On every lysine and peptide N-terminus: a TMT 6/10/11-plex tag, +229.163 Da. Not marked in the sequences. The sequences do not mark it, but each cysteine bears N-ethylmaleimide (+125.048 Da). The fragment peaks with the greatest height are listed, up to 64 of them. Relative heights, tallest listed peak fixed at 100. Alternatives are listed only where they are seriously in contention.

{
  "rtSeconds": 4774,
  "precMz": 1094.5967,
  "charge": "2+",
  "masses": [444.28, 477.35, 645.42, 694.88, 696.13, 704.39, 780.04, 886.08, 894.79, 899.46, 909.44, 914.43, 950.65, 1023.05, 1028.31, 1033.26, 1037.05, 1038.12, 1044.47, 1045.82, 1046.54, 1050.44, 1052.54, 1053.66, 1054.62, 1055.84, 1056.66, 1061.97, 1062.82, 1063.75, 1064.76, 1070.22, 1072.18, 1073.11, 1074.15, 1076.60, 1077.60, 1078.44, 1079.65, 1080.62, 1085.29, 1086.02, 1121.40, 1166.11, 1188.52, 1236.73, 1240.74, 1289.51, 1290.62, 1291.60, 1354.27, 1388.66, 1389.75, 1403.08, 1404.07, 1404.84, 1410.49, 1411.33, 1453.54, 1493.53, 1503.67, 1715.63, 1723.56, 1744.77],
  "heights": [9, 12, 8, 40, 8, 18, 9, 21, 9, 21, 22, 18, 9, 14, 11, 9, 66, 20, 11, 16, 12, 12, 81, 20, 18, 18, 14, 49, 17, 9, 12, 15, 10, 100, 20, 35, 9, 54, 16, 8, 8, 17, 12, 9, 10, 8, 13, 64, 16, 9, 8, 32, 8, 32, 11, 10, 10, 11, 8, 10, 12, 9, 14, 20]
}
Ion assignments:
444.28,b2+
899.46,y6+
909.44,b6-H2O+
1037.05,b14++
1085.29,precursor-H2O++
1188.52,b8+
1289.51,b9+
1290.62,b9+ isotope
1715.63,b13+
1744.77,y13+
Suggested sequence: TLPTGCFNTPSIEKP, 0.90
Modifications: only the fixed ones; Theoretical neutral mass: 2187.1651 Da; Precursor error: +6.3 ppm; Cleavages seen: 5 of 14; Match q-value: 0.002; Source protein: Laminin subunit gamma-1 (Lamc1, P02468); Position in protein: 1593-1607; Precursor neutral mass: 2187.179 Da; Stretches of unproven order: T1-L2, P3-N8, P10-E13

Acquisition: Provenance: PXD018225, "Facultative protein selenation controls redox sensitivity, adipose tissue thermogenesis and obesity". Derived from Mus musculus. Proteins were proteolysed with trypsin. Setup: LTQ Orbitrap Velos, CID. Fragments were measured at unit resolution, so match them within 0.5 m/z.